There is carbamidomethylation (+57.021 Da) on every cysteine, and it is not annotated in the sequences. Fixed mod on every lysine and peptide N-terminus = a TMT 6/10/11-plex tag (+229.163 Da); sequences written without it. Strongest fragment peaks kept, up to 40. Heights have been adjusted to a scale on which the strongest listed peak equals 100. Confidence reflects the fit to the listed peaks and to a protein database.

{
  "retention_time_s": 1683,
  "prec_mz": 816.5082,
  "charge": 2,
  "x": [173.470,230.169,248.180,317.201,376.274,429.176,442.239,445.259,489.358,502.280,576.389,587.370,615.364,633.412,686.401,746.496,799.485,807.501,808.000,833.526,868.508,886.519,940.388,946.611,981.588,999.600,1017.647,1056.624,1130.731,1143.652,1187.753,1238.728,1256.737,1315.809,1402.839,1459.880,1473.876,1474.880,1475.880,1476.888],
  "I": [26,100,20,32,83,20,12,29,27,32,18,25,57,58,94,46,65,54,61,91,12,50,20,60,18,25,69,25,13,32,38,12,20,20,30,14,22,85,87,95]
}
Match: SQGLALSLGSLK (0.99)
PTMs: only the fixed ones
Theoretical neutral mass: 1631.0024 Da
Mass error: -0.3 ppm
Matched intensity: 75%
Backbone bonds with an ion: 11 of 11
Ions assigned: 230.169 is whole tag, 686.401 is b5, 833.526 is y6, 376.274 is y1, 1017.647 is y8, 799.485 is b6, 808.000 is prec-17^2, 946.611 is y7, 633.412 is y4, 615.364 is b4, 807.501 is prec-18^2, 886.519 is b7, 746.496 is y5, 1187.753 is y10, 317.201 is b1, 1143.652 is b10, 502.280 is b3, 445.259 is b2, 489.358 is y2, 587.370 is a4, 1056.624 is b9, 999.600 is b8, 1315.809 is y11, 1256.737 is b11, 981.588 is b8-18, 576.389 is y3, 1130.731 is y9, 1238.728 is b11-18, 868.508 is b7-18

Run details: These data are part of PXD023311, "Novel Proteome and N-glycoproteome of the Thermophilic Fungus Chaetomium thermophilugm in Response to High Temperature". Material from Thermochaetoides thermophila was analysed. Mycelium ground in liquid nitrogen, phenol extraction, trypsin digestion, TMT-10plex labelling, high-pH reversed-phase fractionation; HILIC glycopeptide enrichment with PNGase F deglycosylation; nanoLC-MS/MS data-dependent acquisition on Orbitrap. The sample: strain: CGMCC 3.17990; material: mycelium; medium: CCM medium; time: 3 days growth; temperature: 30, 50 and 55 °C mixed in one TMT set; fraction: 10. The protease here was trypsin. Fragment spectra were generated by HCD and measured on Q Exactive Plus.